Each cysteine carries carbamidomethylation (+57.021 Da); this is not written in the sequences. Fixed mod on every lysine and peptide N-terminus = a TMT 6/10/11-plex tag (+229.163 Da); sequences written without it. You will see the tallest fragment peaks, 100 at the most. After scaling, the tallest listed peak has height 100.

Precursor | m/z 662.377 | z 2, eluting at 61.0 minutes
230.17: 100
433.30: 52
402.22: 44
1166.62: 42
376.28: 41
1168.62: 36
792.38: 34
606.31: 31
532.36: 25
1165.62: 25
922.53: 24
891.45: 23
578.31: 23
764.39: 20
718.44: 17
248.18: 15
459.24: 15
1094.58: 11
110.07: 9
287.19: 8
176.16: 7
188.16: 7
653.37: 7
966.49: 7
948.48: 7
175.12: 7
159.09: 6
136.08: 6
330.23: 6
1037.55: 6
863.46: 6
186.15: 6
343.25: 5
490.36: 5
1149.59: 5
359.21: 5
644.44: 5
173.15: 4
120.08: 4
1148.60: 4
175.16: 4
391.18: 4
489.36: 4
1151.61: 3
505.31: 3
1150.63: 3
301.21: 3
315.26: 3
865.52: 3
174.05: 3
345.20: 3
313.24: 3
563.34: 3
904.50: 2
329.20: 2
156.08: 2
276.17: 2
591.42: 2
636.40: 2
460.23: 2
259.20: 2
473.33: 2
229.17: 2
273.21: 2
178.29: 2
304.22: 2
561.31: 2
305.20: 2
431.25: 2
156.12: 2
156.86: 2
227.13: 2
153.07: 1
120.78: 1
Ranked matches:
1. GDGFWVGK [0.99]
Modified residues: only the fixed ones
Chemical formula: C57[13C]8H96N12[15N]2O15
Calculated mass: 1322.7389 Da
Bond coverage: 7 of 7
Order not shown by the fragments: none
Peak annotations: imm(F) at 120.08, imm(W) at 159.09, whole tag at 230.17, a1+ at 259.20, b1+ at 287.19, y1+ at 376.28, GFW internal at 391.18, b2+ at 402.22, a3+ at 431.25, y2+ at 433.30, b3+ at 459.24, y3+ at 532.36, a4+ at 578.31, b4+ at 606.31, p-H2O++ at 653.37, y4+ at 718.44, a5+ at 764.39, b5+ at 792.38, a6+ at 863.46, y5+ at 865.52, b6+ at 891.45, y6+ at 922.53, b7+ at 948.48, y7+ at 1037.55

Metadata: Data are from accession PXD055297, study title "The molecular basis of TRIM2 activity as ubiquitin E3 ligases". Organisms in this study: Homo sapiens and Mus musculus. Sample details: method: TMT isobaric labelling, high pH reversed-phase fractionation, nanoLC-MS/MS DDA; fraction: fraction 3. Digestion: trypsin. Fragmentation was carried out by HCD.